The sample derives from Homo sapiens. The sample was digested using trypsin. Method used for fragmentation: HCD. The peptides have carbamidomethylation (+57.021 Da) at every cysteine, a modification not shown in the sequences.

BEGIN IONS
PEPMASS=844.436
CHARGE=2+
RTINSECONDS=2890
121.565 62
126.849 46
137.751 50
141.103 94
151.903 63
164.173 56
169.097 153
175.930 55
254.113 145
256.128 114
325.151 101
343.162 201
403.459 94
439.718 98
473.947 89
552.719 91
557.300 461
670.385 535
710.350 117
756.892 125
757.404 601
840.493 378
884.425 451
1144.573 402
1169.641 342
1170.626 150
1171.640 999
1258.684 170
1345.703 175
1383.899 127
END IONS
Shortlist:
1. SSPASSPSFAVLGPEVR	good, 90%
Chemical formula: C74H118N20O25
Cleavages seen: 7 of 16
Protein: Putative uncharacterized protein LINC02875 (LINC02875, Q86X59)
Taxon: Homo sapiens
Precursor neutral mass: 1686.857 Da
Peaks accounted for: 141.10 = int(PA-28); 169.10 = int(PA); 254.11 = b3-18; 256.13 = int(SPA); 325.15 = b4-18; 343.16 = b4; 557.30 = y5; 670.39 = y6; 757.40 = y15^2; 840.49 = y8; 1171.64 = y11; 1258.68 = y12; 1345.70 = y13